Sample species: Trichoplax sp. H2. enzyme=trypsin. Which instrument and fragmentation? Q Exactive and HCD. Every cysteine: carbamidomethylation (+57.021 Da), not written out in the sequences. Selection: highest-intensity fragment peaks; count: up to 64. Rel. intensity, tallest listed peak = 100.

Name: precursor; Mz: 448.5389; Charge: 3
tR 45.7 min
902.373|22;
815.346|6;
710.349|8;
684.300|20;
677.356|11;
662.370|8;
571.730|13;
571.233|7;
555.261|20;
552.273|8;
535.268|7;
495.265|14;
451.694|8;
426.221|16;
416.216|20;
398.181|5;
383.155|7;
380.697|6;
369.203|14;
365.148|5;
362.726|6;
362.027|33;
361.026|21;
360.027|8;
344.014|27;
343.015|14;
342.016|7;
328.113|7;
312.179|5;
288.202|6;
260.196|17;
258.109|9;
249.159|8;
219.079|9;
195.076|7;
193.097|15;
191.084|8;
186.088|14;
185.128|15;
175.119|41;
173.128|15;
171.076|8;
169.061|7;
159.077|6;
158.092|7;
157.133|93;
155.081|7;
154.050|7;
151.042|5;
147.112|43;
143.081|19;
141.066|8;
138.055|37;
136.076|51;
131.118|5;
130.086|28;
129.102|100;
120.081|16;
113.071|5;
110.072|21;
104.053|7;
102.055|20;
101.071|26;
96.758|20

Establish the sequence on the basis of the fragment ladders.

The precursor is at m/z 448.5389, its charge is 3+, and its neutral mass is 1342.595 Da.

y series, C-terminal end first, starting from the mass of water plus a proton (19.018):
y1 175.119: +156.101 = R
y2 312.179: +137.060 = H
y3 426.221: +114.042 = N
y4 555.261: +129.040 = E
y5 684.300: +129.039 = E
y6 815.346: +131.046 = M
y7 902.373: +87.027 = S
The whole peptide (MH+) lies 441.23 above the last y ion, matching a gap of unknown composition

Putting the steps together: <441.23>SMEENHR. This is not a full sequence.

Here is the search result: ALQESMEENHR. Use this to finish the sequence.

441.23 Da is ALQE, whose residues add up to 441.222.
Calculated mass 1342.594 Da; observed 1342.595 Da.

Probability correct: 99%
Fragment matches: 175.119 y(1) +R, 312.179 y(2) +H, 426.221 y(3) +N, 555.261 y(4) +E, 684.300 y(5) +E, 815.346 y(6) +M, 902.373 y(7) +S, 451.694 y(7)^2, 185.128 b(2) +AL, 158.092 y(1)-17, 571.233 y(9)-18^2, 571.730 y(9)-17^2, 157.133 a(2), 101.071 Imm-Q, 102.055 Imm-E, 104.053 Imm-M, 110.072 Imm-H